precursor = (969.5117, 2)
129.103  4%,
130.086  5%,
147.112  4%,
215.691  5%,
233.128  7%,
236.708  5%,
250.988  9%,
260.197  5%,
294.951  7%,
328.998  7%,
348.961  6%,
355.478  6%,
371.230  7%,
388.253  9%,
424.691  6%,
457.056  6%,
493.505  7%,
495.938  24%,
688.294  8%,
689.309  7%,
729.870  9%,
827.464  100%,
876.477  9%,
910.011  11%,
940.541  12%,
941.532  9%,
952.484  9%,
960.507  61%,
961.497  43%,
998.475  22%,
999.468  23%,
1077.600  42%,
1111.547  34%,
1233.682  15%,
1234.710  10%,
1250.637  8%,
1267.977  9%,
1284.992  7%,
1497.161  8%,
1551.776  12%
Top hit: EGSLGNFGVHLPNLDQLK (0.90)
Modified residues: none | Calculated mass: 1937.0007 Da | Error: +4.2 ppm | Bond coverage: 8 of 17
Fragment ions: y1-18 (129.103) | y1-17 (130.086) | y1 (147.112) | y2 (260.197) | y3-17 (371.230) | y3 (388.253) | b7-17 (688.294) | y7 (827.464) | y16(2+) (876.477) | y8 (940.541) | precursor-18(2+) (960.507) | b10 (998.475) | y9 (1077.600) | b11 (1111.547) | y11 (1233.682)

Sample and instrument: This one is from Homo sapiens. The peptides result from digestion with trypsin. The data were collected using HCD fragmentation.